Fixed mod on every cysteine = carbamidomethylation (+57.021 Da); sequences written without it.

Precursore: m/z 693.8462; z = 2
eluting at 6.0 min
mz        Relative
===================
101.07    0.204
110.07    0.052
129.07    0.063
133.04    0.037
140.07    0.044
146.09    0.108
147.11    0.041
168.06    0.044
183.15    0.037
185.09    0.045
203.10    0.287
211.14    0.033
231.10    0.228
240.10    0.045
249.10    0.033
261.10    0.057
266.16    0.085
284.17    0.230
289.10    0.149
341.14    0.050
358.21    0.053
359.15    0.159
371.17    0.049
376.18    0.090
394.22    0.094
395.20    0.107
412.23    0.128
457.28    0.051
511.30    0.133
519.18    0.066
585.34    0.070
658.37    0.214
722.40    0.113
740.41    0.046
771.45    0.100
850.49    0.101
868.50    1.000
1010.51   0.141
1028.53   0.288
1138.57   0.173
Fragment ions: 147.11 y1+ +K; 284.17 y2+ +H; 412.23 y3+ +Q; 511.30 y4+ +V; 658.37 y5+ +F; 771.45 y6+ +L; 868.50 y7+ +P; 1028.53 y8+ +C; 231.10 b2+ +TE; 359.15 b3+ +Q; 519.18 b4+ +C; 266.16 y2-H2O+; 394.22 y3-H2O+; 395.20 y3-NH3+; 341.14 b3-H2O+; 203.10 a2+; 183.15 int(PL-CO); 211.14 int(PL); 261.10 int(QC-CO); 289.10 int(QC); 358.21 int(PLF); 371.17 int(CPL); 457.28 int(PLFV); 585.34 int(PLFVQ); 722.40 int(PLFVQH); 101.07 imm(Q); 110.07 imm(H); 133.04 imm(C(cam))
Rank 1: TEQCPLFVQHK
Chance of being right: 99%
Modified residues: only the fixed ones | Matched intensity: 82% | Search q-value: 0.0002 | Observed mass: 1385.678 Da

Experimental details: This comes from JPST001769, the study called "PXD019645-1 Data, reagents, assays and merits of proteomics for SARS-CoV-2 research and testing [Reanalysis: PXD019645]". Digestion: trypsin. MS/MS acquired on Orbitrap Fusion Lumos.